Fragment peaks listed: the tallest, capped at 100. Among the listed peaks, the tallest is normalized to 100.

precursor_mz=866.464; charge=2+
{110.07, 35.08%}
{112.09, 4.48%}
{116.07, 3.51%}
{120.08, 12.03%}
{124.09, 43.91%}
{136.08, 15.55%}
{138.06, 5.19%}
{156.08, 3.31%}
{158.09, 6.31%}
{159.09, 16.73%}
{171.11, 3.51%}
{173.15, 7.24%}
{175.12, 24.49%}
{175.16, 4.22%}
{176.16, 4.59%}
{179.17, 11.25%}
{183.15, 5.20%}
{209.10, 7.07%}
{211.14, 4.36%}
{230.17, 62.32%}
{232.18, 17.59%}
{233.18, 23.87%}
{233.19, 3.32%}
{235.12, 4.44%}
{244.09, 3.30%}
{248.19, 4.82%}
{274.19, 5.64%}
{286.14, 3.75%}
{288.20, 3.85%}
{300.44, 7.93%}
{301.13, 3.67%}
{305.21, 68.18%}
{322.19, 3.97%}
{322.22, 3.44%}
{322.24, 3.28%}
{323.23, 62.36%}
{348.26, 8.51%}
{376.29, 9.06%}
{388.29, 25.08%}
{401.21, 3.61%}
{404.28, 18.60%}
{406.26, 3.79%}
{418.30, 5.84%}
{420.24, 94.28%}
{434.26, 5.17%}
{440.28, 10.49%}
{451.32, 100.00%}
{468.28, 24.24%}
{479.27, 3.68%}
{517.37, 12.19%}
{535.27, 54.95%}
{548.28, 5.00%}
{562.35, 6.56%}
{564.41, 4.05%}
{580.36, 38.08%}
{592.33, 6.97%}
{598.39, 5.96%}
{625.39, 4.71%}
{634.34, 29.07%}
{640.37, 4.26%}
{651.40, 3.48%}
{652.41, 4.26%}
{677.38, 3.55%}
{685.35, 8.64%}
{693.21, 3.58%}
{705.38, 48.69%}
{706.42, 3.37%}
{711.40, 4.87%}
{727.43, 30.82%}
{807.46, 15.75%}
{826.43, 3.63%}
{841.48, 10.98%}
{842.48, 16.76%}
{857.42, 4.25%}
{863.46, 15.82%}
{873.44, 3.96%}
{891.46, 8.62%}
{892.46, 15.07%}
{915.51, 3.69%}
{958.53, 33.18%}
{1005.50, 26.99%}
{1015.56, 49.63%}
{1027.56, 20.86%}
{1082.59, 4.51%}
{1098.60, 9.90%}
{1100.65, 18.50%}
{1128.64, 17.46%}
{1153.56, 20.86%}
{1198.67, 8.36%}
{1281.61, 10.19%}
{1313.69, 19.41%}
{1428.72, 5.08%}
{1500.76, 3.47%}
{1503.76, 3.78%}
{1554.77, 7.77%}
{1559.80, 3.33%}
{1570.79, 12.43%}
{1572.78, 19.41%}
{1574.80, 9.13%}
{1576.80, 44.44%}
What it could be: {"[+304.2071]-N[+0.9840]DVAWNFEK[+304.2071]": "99%"}
Modified residues: a TMTpro tag on the N-terminus, deamidation on N1 and a TMTpro tag on K9
Formula: C67[13C]14H120N14[15N]4O23
Bond coverage: 8 of 8
Observed mass: 1730.913 Da
Residues the ladder does not order: none
Fragment annotation: 451.32 is y1, 420.24 is b1, 305.21 is tag ion, 535.27 is b2, 705.38 is b4, 580.36 is y2, 727.43 is y3, 634.34 is b3, 1005.50 is b6, 1027.56 is y5, 159.09 is imm. W, 863.46 is a5, 120.08 is imm. F, 841.48 is y4, 1281.61 is b8, 1098.60 is y6, 891.46 is b5, 562.35 is y2-18, 873.44 is b5-18, 286.14 is internal-DVA, 677.38 is a4

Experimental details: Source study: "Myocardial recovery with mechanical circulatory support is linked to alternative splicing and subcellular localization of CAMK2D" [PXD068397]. This sample is of Homo sapiens origin. Digested with trypsin. The peptides were measured on Q Exactive HF-X. The peak lists were processed by MaxQuant, which moves fragments of known charge to their 1+ m/z.